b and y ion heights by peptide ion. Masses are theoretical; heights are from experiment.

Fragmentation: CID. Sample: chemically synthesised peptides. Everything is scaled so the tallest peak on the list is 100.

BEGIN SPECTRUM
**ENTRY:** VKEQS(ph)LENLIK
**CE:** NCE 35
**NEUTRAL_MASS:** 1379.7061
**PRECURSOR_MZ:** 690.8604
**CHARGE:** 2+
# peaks
(487.324, 100) "y4"
(616.366, 89) "y5"
(729.451, 73) "y6"
(896.449, 62) "y7"
(1234.608, 57) "b10"
(357.213, 46) "b3"
(1121.524, 41) "b9"
(228.171, 39) "b2"
(260.197, 29) "y2"
(894.397, 26) "b7"
(561.266, 25) "b9^2"
(485.272, 23) "b4"
(512.757, 22) "y8^2"
(1008.440, 22) "b8"
(577.279, 20) "y9^2"
(373.281, 19) "y3"
(765.354, 15) "b6"
(617.808, 12) "b10^2"
(1024.507, 11) "y8"
(504.724, 9) "b8^2"
(1153.550, 7) "y9"
(652.270, 4) "b5"
(326.639, 2) "b5^2"
END SPECTRUM

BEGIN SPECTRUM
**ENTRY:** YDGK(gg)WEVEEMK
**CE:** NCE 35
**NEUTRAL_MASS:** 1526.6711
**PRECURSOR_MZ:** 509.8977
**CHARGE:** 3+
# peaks
(625.770, 100) "b9^2"
(635.307, 88) "y5"
(536.238, 65) "y4"
(447.193, 56) "b6^2"
(496.727, 42) "b7^2"
(764.336, 40) "b5"
(682.811, 31) "y10^2"
(475.718, 29) "y7^2"
(279.098, 26) "b2"
(382.672, 24) "b5^2"
(578.257, 24) "b4"
(318.157, 22) "y5^2"
(278.153, 19) "y2"
(893.379, 13) "b6"
(407.196, 12) "y3"
(691.290, 8) "b10^2"
(561.249, 7) "b8^2"
(289.632, 4) "b4^2"
(596.787, 4) "y8^2"
(950.429, 4) "y7"
(336.119, 3) "b3"
(268.623, 2) "y4^2"
(992.447, 2) "b7"
(147.113, 1) "y1"
END SPECTRUM

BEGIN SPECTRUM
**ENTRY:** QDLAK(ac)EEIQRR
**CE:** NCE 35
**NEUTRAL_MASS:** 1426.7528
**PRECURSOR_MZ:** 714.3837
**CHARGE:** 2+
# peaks
(592.841, 100) "y9^2"
(299.663, 5) "b5^2"
(572.363, 4) "y4"
(701.405, 4) "y5"
(1253.648, 4) "b10"
(536.299, 3) "y8^2"
(357.177, 2) "b3"
(428.214, 2) "b4"
(500.780, 2) "y7^2"
(549.277, 2) "b9^2"
(627.328, 2) "b10^2"
(650.354, 2) "y10^2"
(598.320, 1) "b5"
(856.405, 1) "b7"
END SPECTRUM

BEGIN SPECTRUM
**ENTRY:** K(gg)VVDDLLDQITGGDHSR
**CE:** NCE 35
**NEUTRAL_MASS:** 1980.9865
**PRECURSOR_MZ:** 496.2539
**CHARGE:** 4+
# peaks
(543.252, 100) "y10^2"
(599.794, 50) "y11^2"
(400.199, 28) "y11^3"
(784.420, 22) "b6"
(365.167, 21) "y7^2"
(449.256, 21) "b7^2"
(421.709, 18) "y8^2"
(362.504, 12) "y10^3"
(392.714, 9) "b6^2"
(476.236, 9) "y13^3"
(627.340, 9) "b10^2"
(671.336, 9) "b5"
(485.739, 8) "y9^2"
(506.769, 8) "b8^2"
(570.798, 5) "b9^2"
(314.644, 4) "y6^2"
(571.258, 4) "y5"
(243.781, 3) "y7^3"
(437.893, 3) "y12^3"
(441.282, 3) "b3"
(897.504, 3) "b7"
(324.162, 2) "y9^3"
(342.214, 2) "b2"
(547.601, 2) "y15^3"
(556.309, 2) "b4"
(580.623, 2) "y16^3"
(771.363, 2) "y14^2"
(171.610, 1) "b2^2"
(514.237, 1) "y4"
(574.288, 1) "b15^3"
(656.336, 1) "y12^2"
(677.864, 1) "b11^2"
(729.327, 1) "y7"
END SPECTRUM

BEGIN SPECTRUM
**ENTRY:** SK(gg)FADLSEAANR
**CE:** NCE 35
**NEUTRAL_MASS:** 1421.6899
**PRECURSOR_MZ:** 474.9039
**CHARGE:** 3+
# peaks
(431.236, 100) "y4"
(360.199, 83) "y3"
(532.256, 74) "b9^2"
(432.217, 71) "b7^2"
(560.279, 47) "y5"
(496.738, 41) "b8^2"
(647.311, 31) "y6"
(388.701, 30) "b6^2"
(567.775, 25) "b10^2"
(324.159, 24) "y6^2"
(289.162, 21) "y2"
(776.394, 21) "b6"
(547.267, 20) "y10^2"
(438.215, 15) "y8^2"
(330.177, 14) "b2"
(663.310, 14) "b5"
(548.283, 13) "b4"
(175.119, 11) "y1"
(332.158, 9) "b5^2"
(280.643, 8) "y5^2"
(380.701, 8) "y7^2"
(863.426, 8) "b7"
(624.796, 6) "b11^2"
(274.645, 4) "b4^2"
(216.122, 3) "y4^2"
(992.468, 2) "b8"
(180.603, 1) "y3^2"
(760.395, 1) "y7"
END SPECTRUM

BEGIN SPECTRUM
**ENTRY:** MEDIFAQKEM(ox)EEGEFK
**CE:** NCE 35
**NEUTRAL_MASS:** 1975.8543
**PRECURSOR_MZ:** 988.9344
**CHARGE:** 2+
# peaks
(801.379, 100) "y13^2"
(1341.599, 78) "y11"
(858.893, 72) "y14^2"
(1014.408, 63) "y8"
(744.837, 59) "y12^2"
(1142.503, 48) "y9"
(480.245, 39) "y4"
(376.117, 35) "b3"
(489.201, 33) "b4"
(1270.562, 33) "y10"
(1488.667, 33) "y12"
(885.366, 30) "y7"
(923.414, 30) "y15^2"
(294.181, 28) "y2"
(609.288, 28) "y5"
(1683.688, 26) "b14"
(842.347, 24) "b14^2"
(1497.624, 24) "b12"
(707.307, 22) "b6"
(915.882, 22) "b15^2"
(1368.581, 20) "b11"
(835.365, 17) "b7"
(1092.503, 17) "b9"
(636.270, 15) "b5"
(671.303, 15) "y11^2"
(738.330, 13) "y6"
(963.460, 13) "b8"
(777.826, 11) "b13^2"
(571.755, 9) "y9^2"
(1239.538, 9) "b10"
(749.315, 7) "b12^2"
(423.224, 4) "y3"
(507.708, 4) "y8^2"
(684.794, 4) "b11^2"
(1554.645, 4) "b13"
(1830.756, 2) "b15"
END SPECTRUM

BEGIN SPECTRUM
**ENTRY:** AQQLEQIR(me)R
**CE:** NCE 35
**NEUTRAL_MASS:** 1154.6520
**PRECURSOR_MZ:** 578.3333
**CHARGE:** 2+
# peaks
(570.288, 100) "b5"
(981.548, 32) "b8"
(811.431, 17) "b7"
(328.162, 16) "b3"
(698.347, 16) "b6"
(441.246, 12) "b4"
(175.119, 9) "y1"
(478.785, 9) "y7^2"
(200.103, 8) "b2"
(586.378, 7) "y4"
(293.693, 6) "y4^2"
(414.756, 6) "y6^2"
(542.815, 6) "y8^2"
(358.214, 3) "y5^2"
(715.421, 3) "y5"
(458.320, 2) "y3"
(491.277, 2) "b8^2"
(828.505, 2) "y6"
(956.564, 2) "y7"
END SPECTRUM

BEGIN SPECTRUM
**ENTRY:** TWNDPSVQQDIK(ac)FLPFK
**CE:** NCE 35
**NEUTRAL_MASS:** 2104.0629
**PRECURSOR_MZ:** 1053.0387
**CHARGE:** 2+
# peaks
(1305.720, 100) "y10"
(1588.873, 97) "y13"
(794.940, 79) "y13^2"
(391.234, 62) "y3"
(1714.844, 59) "b14"
(800.357, 42) "b7"
(821.492, 39) "y6"
(909.475, 37) "y15^2"
(1177.662, 33) "y9"
(928.416, 20) "b8"
(1601.759, 19) "b13"
(504.318, 18) "y4"
(517.204, 18) "b4"
(651.386, 17) "y5"
(852.454, 17) "y14^2"
(1284.585, 17) "b11"
(1703.900, 16) "y14"
(934.576, 15) "y7"
(1002.515, 15) "y16^2"
(1404.789, 15) "y11"
(801.383, 12) "b13^2"
(1491.821, 10) "y12"
(1454.691, 9) "b12"
(701.289, 6) "b6"
(906.452, 6) "b15^2"
(614.257, 5) "b5"
(1171.501, 4) "b10"
(402.177, 3) "b3"
(857.925, 3) "b14^2"
(727.849, 2) "b12^2"
(979.986, 2) "b16^2"
(1958.965, 2) "b16"
END SPECTRUM

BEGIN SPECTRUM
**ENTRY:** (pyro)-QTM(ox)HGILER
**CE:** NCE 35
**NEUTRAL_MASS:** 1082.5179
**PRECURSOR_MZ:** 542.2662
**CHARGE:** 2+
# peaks
(587.351, 100) "y5"
(417.246, 54) "y3"
(362.709, 32) "y6^2"
(667.287, 30) "b6"
(724.410, 26) "y6"
(497.181, 24) "b4"
(909.413, 17) "b8"
(530.330, 16) "y4"
(304.162, 13) "y2"
(554.203, 13) "b5"
(175.119, 12) "y1"
(780.371, 12) "b7"
(436.226, 8) "y7^2"
(360.122, 2) "b3"
(486.750, 1) "y8^2"
(871.445, 1) "y7"
END SPECTRUM

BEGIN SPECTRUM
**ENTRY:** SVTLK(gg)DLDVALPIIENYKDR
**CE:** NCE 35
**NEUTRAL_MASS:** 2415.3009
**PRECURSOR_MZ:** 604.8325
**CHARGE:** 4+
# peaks
(744.074, 100) "y18^3"
(574.309, 43) "y9^2"
(666.370, 26) "y11^2"
(630.851, 12) "y10^2"
(383.208, 11) "y9^3"
(578.814, 10) "b10^2"
(672.697, 9) "y16^3"
(773.417, 9) "y13^2"
(635.356, 8) "b11^2"
(715.904, 7) "y12^2"
(543.295, 6) "b9^2"
(710.392, 6) "y17^3"
(777.097, 3) "y19^3"
(187.108, 2) "b2"
(420.903, 2) "y10^3"
(436.248, 2) "b7^2"
(469.241, 2) "y7^2"
(477.605, 2) "y12^3"
(493.761, 2) "b8^2"
(525.783, 2) "y8^2"
(591.984, 2) "y15^3"
(643.377, 2) "b5"
(758.404, 2) "b6"
(887.473, 2) "y15^2"
(401.239, 1) "b4"
(553.642, 1) "y14^3"
(695.347, 1) "y5"
(824.390, 1) "y6"
(871.488, 1) "b7"
(986.515, 1) "b8"
(1156.621, 1) "b10"
END SPECTRUM

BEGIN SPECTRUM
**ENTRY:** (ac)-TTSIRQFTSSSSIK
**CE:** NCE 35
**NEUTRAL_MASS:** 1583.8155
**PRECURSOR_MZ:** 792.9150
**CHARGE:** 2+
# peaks
(1325.633, 100) "b12"
(1438.717, 98) "b13"
(977.505, 80) "b8"
(876.457, 77) "b7"
(1064.537, 47) "b9"
(1151.569, 42) "b10"
(489.256, 40) "b8^2"
(601.330, 40) "b5"
(709.373, 37) "y7"
(729.389, 37) "b6"
(608.325, 35) "y6"
(1238.601, 32) "b11"
(984.500, 24) "y9"
(856.441, 23) "y8"
(434.261, 21) "y4"
(721.386, 21) "y13^2"
(521.293, 20) "y5"
(347.229, 19) "y3"
(1140.601, 16) "y10"
(627.346, 15) "y11^2"
(260.197, 14) "y2"
(670.862, 14) "y12^2"
(570.804, 8) "y10^2"
(445.229, 7) "b4"
(438.732, 5) "b7^2"
(532.772, 5) "b9^2"
(332.145, 4) "b3"
(576.288, 3) "b10^2"
(492.753, 2) "y9^2"
(619.804, 2) "b11^2"
(663.320, 2) "b12^2"
(1253.685, 2) "y11"
(1340.717, 2) "y12"
(1441.765, 1) "y13"
END SPECTRUM

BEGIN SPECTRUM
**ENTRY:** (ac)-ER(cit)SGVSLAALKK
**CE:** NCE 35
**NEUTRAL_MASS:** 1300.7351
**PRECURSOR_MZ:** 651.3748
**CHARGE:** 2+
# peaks
(643.450, 100) "y6"
(973.604, 25) "y10"
(730.482, 16) "y7"
(565.848, 14) "y11^2"
(487.306, 10) "y10^2"
(886.572, 9) "y9"
(572.267, 5) "b5"
(459.329, 4) "y4"
(530.366, 4) "y5"
(473.199, 3) "b4"
(829.551, 3) "y8"
(275.208, 2) "y2"
(329.146, 2) "b2"
(365.745, 2) "y7^2"
(388.292, 2) "y3"
(416.178, 2) "b3"
(843.421, 2) "b8"
(914.458, 2) "b9"
(1027.542, 2) "b10"
END SPECTRUM